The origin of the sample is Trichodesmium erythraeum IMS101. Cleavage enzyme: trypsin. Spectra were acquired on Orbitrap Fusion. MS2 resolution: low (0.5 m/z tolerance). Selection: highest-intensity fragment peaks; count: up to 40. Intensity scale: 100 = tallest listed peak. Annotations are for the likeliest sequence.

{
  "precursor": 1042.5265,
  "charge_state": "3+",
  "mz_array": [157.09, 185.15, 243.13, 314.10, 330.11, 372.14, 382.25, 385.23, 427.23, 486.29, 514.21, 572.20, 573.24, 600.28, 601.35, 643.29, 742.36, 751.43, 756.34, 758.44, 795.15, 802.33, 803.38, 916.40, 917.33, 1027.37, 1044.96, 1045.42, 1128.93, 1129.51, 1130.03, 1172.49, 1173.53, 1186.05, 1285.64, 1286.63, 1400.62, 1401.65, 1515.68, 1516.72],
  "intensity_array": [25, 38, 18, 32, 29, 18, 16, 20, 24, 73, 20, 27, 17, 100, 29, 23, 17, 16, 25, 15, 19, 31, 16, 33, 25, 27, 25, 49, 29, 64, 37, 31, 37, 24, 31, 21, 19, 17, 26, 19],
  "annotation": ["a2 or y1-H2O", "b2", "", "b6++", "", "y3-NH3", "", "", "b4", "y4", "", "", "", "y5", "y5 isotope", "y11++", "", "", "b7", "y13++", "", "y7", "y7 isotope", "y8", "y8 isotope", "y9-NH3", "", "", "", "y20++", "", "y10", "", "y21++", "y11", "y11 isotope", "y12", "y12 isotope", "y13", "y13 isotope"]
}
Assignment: ALIEAEELGITQENVDDLKQNSDNPTIR (probable)
PTMs: none | Chemical formula: C131H217N37O51 | Monoisotopic mass: 3124.5524 Da | Precursor error: +1.7 ppm | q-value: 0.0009 | From protein: Extracellular solute-binding protein, family 3 (Tery_1998, Q113S7) | Position in protein: 250-277 | Organism: Trichodesmium erythraeum | Order not shown by the fragments: A1-L2, I3-E4, A5-E6, G9-V15, K19-Q20, S22-D23, P25-R28